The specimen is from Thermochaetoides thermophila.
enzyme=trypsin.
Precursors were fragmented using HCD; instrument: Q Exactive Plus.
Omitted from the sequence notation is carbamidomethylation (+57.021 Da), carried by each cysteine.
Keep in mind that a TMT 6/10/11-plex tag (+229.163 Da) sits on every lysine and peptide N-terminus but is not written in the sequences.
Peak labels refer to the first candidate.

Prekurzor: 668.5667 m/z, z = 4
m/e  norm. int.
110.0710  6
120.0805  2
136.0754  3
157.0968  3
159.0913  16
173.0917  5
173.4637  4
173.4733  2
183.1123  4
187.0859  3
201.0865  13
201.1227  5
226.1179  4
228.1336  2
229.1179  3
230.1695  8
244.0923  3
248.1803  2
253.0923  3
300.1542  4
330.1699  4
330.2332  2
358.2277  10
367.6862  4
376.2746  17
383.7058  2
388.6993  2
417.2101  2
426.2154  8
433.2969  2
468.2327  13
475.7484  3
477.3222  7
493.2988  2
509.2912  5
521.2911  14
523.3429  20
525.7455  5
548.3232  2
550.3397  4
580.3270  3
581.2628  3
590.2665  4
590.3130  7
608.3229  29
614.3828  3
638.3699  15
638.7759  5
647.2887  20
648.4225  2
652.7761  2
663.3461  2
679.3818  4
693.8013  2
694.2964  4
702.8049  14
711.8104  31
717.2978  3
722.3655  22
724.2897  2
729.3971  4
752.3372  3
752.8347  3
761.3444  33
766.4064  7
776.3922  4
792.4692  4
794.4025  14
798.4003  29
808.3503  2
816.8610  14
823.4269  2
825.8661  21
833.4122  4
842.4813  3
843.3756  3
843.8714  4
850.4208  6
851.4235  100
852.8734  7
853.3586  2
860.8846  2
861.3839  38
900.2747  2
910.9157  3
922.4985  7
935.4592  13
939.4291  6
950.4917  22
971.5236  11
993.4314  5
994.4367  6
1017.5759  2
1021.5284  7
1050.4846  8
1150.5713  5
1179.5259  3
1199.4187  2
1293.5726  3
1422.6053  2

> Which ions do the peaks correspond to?
y1 +K = 376.2746; y2 +F = 523.3429; y3 +D = 638.3699; y4 +C = 798.4003; y5 +H = 935.4592; y5^2 = 468.2327; y6 +D = 1050.4846; y6^2 = 525.7455; y7 +E = 1179.5259; y7^2 = 590.2665; y8 +N = 1293.5726; y8^2 = 647.2887; y9 +E = 1422.6053; y9^2 = 711.8104; y10^2 +V = 761.3444; y11^2 +E = 825.8661; y12^2 +A = 861.3839; y13^2 +V = 910.9157; y14^2 +G = 939.4291; b1 +Q = 358.2277; b2 +Y = 521.2911; b3 +S = 608.3229; b4 +W = 794.4025; b5 +G = 851.4235; b6 +V = 950.4917; b7 +A = 1021.5284; b8 +E = 1150.5713; y7-H2O^2 = 581.2628; y8-NH3^2 = 638.7759; y9-H2O^2 = 702.8049; y10-H2O^2 = 752.3372; y10-NH3^2 = 752.8347; y11-H2O^2 = 816.8610; y12-NH3^2 = 852.8734; b3-H2O = 590.3130; b4-H2O = 776.3922; b5-H2O = 833.4122; a1 = 330.2332; a2 = 493.2988; a3 = 580.3270; a4 = 766.4064; a5 = 823.4269; a6 = 922.4985; internal GV = 157.0968; internal AE-CO = 173.0917; internal AE = 201.0865; internal EV-CO = 201.1227; internal GVA = 228.1336; internal EV = 229.1179; internal EN = 244.0923; internal DH = 253.0923; internal VAE = 300.1542; immonium H = 110.0710; immonium F = 120.0805; immonium Y = 136.0754; immonium W = 159.0913; whole tag = 230.1695

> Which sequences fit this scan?
QYSWGVAEVENEDHCDFK
Conf.: 99%

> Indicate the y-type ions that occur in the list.
y1, y2, y3, y4, y5, y6, y7, y8, y9, y10, y11, y12, y13 and y14.

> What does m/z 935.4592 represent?
The peak at m/z 935.4592 is y5: the last 5 residues (HCDFK), charge 1+.

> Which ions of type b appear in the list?
b1, b2, b3, b4, b5, b6, b7 and b8.